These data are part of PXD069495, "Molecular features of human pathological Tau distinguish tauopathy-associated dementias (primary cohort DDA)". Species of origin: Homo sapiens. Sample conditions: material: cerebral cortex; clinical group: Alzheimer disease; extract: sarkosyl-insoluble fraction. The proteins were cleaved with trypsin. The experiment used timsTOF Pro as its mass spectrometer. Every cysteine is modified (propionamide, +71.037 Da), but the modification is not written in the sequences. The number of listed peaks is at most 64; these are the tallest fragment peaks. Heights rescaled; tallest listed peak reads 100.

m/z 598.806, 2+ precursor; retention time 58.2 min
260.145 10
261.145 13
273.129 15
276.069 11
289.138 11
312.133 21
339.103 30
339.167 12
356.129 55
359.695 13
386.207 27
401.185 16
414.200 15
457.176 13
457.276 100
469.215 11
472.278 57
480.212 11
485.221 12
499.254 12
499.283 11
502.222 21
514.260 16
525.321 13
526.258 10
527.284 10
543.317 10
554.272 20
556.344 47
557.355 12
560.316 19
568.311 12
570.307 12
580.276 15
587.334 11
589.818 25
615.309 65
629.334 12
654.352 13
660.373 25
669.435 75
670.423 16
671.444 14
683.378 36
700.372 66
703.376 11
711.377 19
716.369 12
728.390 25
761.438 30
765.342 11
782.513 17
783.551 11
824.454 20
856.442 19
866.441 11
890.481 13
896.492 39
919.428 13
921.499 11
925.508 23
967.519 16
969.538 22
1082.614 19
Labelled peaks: 356.129 y2 +CY, 469.215 y3 +L, 615.309 b6, 728.390 b7 +I, 526.258 b5-H2O, 711.377 b7-NH3, 824.454 b8-NH3
Leading candidate: ITQSNAILCY [tentative]
Precursor neutral mass: 1195.597 Da